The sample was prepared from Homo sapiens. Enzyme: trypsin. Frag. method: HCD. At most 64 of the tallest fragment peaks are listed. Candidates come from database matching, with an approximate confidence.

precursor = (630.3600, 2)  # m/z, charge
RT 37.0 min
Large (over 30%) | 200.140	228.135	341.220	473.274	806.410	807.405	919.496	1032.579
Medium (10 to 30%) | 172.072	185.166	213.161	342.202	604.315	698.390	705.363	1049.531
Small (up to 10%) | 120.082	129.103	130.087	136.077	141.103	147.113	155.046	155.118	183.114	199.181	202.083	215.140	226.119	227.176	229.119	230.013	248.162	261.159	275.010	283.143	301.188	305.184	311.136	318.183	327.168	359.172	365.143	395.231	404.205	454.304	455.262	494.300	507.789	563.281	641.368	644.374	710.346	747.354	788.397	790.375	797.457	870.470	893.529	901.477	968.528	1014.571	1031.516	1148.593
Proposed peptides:
#1 NIILTTMPAGTK | almost certain, 99%
Modified residues: none
Molecular formula: C55H98N14O17S
Precursor error: +7.9 ppm
Source protein: Nuclear factor related to kappa-B-binding protein (NFRKB, Q6P4R8)
Organism: Homo sapiens
Stretches of unproven order: N1-I2, P8-A9
Peak identities:
m/z 129.103: y1-H2O
m/z 130.087: y1-NH3
m/z 147.113: y1
m/z 199.181: int(II-CO)
m/z 200.140: a2
m/z 215.140: int(LT)
m/z 226.119: int(PAG)
m/z 227.176: int(II)
m/z 228.135: b2
m/z 248.162: y2
m/z 305.184: y3
m/z 327.168: int(PAGT)
m/z 341.220: b3
m/z 454.304: b4
m/z 455.262: y5-H2O
m/z 473.274: y5
m/z 507.789: y10-H2O 2+
m/z 604.315: y6
m/z 705.363: y7
m/z 788.397: y8-H2O
m/z 806.410: y8
m/z 901.477: y9-H2O
m/z 919.496: y9
m/z 1014.571: y10-H2O
m/z 1032.579: y10